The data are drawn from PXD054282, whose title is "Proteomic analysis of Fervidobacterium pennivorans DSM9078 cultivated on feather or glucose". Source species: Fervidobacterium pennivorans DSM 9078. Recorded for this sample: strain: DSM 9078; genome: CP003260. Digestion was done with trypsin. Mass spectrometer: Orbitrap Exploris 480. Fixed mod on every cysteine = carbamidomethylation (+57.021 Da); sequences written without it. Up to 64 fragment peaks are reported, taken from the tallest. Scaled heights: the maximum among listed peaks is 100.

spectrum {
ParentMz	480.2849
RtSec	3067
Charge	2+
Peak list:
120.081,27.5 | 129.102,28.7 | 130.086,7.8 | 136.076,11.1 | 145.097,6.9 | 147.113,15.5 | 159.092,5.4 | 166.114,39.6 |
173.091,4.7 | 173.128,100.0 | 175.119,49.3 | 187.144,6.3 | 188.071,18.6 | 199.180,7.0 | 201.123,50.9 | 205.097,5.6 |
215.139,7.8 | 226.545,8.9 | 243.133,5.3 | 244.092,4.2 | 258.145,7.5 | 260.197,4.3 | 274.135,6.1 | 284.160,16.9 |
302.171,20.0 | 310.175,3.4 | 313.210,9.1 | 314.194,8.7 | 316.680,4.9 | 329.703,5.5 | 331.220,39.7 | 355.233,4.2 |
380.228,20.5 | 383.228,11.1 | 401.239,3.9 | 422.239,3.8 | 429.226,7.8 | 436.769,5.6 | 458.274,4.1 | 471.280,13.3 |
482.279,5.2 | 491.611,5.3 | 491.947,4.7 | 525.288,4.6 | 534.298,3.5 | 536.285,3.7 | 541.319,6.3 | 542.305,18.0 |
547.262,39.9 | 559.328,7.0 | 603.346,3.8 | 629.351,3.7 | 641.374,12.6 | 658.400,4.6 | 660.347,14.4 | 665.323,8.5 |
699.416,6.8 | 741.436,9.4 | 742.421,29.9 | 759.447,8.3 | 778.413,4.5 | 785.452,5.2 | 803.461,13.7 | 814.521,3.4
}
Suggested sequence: SLTVLDRR
Certainty: near certain
Elemental formula: C40H74N14O13 | Monoisotopic mass: 958.5560 Da | Protein: UDP-N-acetylmuramyl-tripeptide synthetase (murE, H9UAV4) | Protein positions: 431-438 | Species: Fervidobacterium pennivorans | Peptide ends: one end was not made by the enzyme
Interpreted peaks:
mz,ion
173.128,a2
175.119,y1
187.144,int. LT-CO
201.123,b2
215.139,int. LT
284.160,b3-H2O
302.171,b3
313.210,y2-H2O
314.194,y2-NH3
329.703,y5++
331.220,y2
380.228,y6++
383.228,b4-H2O
401.239,b4
436.769,y7++
471.280,precursor-H2O++
541.319,y4-H2O
542.305,y4-NH3
559.328,y4
629.351,b6
641.374,y5-NH3
658.400,y5
741.436,y6-H2O
742.421,y6-NH3
759.447,y6
785.452,b7